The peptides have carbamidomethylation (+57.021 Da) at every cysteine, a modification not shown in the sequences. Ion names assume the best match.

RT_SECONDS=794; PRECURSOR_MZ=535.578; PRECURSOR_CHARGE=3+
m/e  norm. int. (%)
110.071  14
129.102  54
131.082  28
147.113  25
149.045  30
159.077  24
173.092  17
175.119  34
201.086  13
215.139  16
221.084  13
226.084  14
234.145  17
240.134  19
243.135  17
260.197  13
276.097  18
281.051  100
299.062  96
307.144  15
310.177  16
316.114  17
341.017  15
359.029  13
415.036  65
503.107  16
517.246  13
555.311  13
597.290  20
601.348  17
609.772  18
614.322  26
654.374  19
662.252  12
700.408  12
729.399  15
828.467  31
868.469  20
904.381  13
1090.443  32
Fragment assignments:
- y1, 175.119
- y5, 662.252
- y7, 904.381
- y9, 1090.443
- y10^2, 609.772
- b2, 159.077
- b3-H2O, 240.134
- a2, 131.082
Best hit: SAVEKGEELSCE(-18.01)ER [less likely]; else SAVEKGEELSCEE(-18.01)R [less likely]; else SAVEKGEELS(-18.01)CEER [less likely]
The peaks do not settle the modification site.
Precursor neutral mass: 1603.712 Da

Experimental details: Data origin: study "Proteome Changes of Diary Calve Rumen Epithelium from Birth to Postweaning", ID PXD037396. The sample comes from Bos taurus. Recorded for this sample: strain: Holstein; material: rumen epithelium. Proteolysis was carried out with trypsin. Spectra were recorded on Q Exactive HF using HCD fragmentation.